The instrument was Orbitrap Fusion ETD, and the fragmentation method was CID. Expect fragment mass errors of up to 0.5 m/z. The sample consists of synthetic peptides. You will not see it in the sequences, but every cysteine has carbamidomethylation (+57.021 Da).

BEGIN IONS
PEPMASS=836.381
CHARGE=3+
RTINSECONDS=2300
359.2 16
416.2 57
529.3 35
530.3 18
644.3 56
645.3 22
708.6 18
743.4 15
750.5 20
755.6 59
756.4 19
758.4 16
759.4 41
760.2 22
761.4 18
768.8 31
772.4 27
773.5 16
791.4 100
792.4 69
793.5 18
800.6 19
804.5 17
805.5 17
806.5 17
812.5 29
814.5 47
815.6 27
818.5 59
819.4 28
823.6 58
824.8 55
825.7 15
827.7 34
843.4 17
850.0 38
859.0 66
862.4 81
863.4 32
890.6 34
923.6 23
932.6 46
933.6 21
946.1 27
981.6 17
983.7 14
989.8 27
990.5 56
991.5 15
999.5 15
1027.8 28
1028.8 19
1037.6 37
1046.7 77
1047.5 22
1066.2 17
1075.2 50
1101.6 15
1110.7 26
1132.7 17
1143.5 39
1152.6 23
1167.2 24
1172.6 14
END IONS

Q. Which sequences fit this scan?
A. VIHYDDEGGGEEDTQAFDIGALR (99%)

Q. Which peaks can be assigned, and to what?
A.
mz,ion
359.2,y3+
416.2,y4+
529.3,y5+
644.3,y6+
645.3,y6+ M+1
708.6,b13++
743.4,b6+
750.5,b14-H2O++
759.4,b14++
761.4,y14++
791.4,y7+
814.5,b15-H2O++
818.5,y16++
823.6,b15++
859.0,b16++
862.4,y8+
863.4,y8+ M+1
932.6,b17++
989.8,b18++
990.5,y9+
991.5,y9+ M+1
1037.6,b19-H2O++
1046.7,b19++
1075.2,b20++
1101.6,b21-H2O++
1110.7,b21++
1167.2,b22++
1172.6,b11+

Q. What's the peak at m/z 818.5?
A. It is y16++ at m/z 818.5: the last 16 residues (GGGEEDTQAFDIGALR), charge 2+.